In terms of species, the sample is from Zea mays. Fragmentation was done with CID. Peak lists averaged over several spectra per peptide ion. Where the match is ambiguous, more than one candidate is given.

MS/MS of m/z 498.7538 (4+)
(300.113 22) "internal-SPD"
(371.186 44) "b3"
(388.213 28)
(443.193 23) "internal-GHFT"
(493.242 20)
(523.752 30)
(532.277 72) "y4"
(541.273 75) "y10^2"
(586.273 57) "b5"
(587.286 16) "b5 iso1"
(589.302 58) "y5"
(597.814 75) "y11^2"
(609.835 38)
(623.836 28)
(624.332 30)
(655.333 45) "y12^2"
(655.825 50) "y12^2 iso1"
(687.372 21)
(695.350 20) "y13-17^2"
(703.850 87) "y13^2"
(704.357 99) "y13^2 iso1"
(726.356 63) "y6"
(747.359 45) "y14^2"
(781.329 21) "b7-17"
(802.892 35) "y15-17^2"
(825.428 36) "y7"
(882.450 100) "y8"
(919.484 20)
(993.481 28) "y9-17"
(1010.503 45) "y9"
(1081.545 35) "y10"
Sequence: IEQQSPDIAQGVHGHFTK
Chance of being right: 99%
Modifications: none
Theoretical neutral mass: 1990.9861 Da
Backbone bonds with an ion: 12 of 17